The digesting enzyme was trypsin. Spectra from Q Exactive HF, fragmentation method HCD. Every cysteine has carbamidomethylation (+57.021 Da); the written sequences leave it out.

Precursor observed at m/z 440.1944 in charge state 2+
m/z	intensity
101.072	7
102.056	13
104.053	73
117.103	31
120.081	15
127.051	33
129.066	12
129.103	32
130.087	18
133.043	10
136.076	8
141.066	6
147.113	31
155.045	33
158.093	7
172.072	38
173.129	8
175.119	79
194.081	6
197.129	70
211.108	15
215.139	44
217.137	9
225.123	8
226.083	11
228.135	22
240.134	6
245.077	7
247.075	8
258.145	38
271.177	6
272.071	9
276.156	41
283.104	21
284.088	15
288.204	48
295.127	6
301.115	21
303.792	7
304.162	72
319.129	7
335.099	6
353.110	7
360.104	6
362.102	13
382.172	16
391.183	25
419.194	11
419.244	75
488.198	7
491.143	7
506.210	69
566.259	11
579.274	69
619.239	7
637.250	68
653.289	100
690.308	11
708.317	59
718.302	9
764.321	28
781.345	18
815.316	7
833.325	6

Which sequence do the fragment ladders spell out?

The precursor ion at m/z 440.1944 carries charge 2+, so its neutral mass is 878.374 Da.

y series | from C-terminus | start H2O + H+ (19.018):
y1 147.113: +128.095 = K
y2 276.156: +129.043 = E
y3 391.183: +115.027 = D
y4 506.210: +115.027 = D
y5 637.250: +131.040 = M
What is left from the last y ion to MH+: 242.13 = a gap (could be E + L/I, or K + N, in either order)

From these steps alone: [242.13 Da]MDDEK.

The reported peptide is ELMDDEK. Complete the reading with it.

EL accounts for the 242.13 gap (calc. 242.127).
Its calculated mass is 878.369 Da, and the precursor gives 878.374.

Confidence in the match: 0.99
Marked peaks:
mz,ion
104.053,Imm-M
506.210,y4
637.250,y5
215.139,a2
276.156,y2
258.145,y2-H2O
129.103,y1-H2O
147.113,y1
391.183,y3
130.087,y1-NH3
102.056,a1
362.102,int(MDD)
225.123,b2-H2O
319.129,y5^2
619.239,y5-H2O
491.143,int(MDDE)
488.198,y4-H2O
360.104,int(DDE)